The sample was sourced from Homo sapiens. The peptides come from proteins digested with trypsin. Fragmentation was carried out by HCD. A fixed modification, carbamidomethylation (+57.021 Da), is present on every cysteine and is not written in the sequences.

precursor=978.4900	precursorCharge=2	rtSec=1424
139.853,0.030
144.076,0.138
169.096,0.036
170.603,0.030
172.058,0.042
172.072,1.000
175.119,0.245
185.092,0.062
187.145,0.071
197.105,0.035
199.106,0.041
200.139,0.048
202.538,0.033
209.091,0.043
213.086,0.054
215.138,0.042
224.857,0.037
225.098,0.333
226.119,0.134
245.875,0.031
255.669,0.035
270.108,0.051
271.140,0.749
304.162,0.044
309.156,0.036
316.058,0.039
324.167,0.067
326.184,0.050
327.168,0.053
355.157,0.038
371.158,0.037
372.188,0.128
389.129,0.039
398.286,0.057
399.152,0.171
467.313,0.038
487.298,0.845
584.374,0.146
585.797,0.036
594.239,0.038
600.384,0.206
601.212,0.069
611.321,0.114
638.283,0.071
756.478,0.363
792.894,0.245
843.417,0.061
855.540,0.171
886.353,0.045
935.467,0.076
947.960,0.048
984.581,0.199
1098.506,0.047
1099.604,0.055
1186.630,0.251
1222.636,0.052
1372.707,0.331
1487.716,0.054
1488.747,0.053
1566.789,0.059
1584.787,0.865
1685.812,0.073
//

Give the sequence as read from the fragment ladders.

The 2+ precursor ion, m/z 978.4900, has neutral mass 1954.965 Da.

y series | from C-terminus | start H2O + H+ (19.018):
y1 175.119: +156.101 = R
y? 487.298: +312.179 = an unresolved gap
y? 600.384: +113.086 = L/I
y? 756.478: +156.094 = a gap (could be R, or G + V, in either order)
y? 855.540: +99.062 = V
y? 984.581: +129.041 = E
y? 1099.604: +115.023 = D
y? 1186.630: +87.026 = S
y? 1372.707: +186.077 = a gap (could be W, or A + D, or E + G, in either order)
y? 1487.716: +115.009 = D
y? 1584.787: +97.071 = P
Gap from the last y ion to MH+: 371.19 = an unresolved gap

b ions, from the N-terminus, starting at a proton (1.007):
b? 172.072: +171.065 = a gap (could be G + N, in either order)
b? 271.140: +99.068 = V
b? 372.188: +101.048 = T

What the steps support is (171.065 Da)VTPD(186.077 Da)SDEV(156.094 Da)L(312.179 Da)R; they leave the rest open. L = Leu or Ile.

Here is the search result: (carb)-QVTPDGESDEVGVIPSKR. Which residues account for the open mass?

- (carb)-Q: calculated 171.064, observed 171.065
- GE: calculated 186.064, observed 186.077
- GV: calculated 156.090, observed 156.094
- PSK: calculated 312.180, observed 312.179
Peptide mass: 1954.960 Da (calculated).

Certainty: secure, 99%
Explained peaks: a1 (144.076); b1 (172.072); y1 (175.119); internal-PS (185.092); internal-TP (199.106); internal-PD (213.086); internal-PDG (270.108); b2 (271.140); b3-NH3 (355.157); internal-TPDG (371.158); b3 (372.188); internal-DGES (389.129); internal-PDGE (399.152); y4 (487.298); y5 (600.384); internal-PDGESD (601.212); y7 (756.478); y15++ (792.894); y16++ (843.417); y8 (855.540); y9 (984.581); y10 (1099.604); y11 (1186.630); y13 (1372.707); y14 (1487.716); y15-H2O (1566.789); y15 (1584.787); y16 (1685.812)